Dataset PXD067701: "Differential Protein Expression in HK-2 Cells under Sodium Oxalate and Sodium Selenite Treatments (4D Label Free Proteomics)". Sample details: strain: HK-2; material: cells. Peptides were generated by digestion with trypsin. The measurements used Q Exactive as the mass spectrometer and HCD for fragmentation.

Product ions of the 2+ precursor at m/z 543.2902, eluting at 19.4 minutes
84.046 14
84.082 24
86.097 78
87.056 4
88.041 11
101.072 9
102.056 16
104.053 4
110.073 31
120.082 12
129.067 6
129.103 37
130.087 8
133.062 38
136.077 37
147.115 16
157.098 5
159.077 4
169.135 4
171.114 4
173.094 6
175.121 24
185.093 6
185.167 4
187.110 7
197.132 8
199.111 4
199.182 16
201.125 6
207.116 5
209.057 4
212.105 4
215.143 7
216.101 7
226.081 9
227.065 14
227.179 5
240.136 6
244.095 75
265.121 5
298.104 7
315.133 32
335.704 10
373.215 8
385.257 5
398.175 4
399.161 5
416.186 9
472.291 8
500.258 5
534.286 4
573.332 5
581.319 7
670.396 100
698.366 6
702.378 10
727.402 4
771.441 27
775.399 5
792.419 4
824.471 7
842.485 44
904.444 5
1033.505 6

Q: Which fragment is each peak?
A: 175.121 -> y1+ +R, 385.257 -> y3+ +PI, 472.291 -> y4+ +S, 573.332 -> y5+ +T, 670.396 -> y6+ +P, 335.704 -> y6++, 771.441 -> y7+ +T, 842.485 -> y8+ +A, 244.095 -> b2+ +DQ, 315.133 -> b3+ +A, 416.186 -> b4+ +T, 824.471 -> y8-H2O+, 226.081 -> b2-H2O+, 227.065 -> b2-NH3+, 298.104 -> b3-NH3+, 398.175 -> b4-H2O+, 399.161 -> b4-NH3+, 88.041 -> a1+, 216.101 -> a2+, 534.286 -> prec-H2O++, 157.098 -> internal-SP-CO, 171.114 -> internal-TP-CO, 173.094 -> internal-AT, 185.093 -> internal-SP, 199.111 -> internal-TP, 84.046 -> imm Q-NH3, 86.097 -> imm L/I, 101.072 -> imm Q

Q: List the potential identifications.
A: DQATPTSPIR (prob. 99%)

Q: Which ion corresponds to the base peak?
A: Peak m/z 670.396 -> y6+: the last 6 residues (PTSPIR), charge 1+.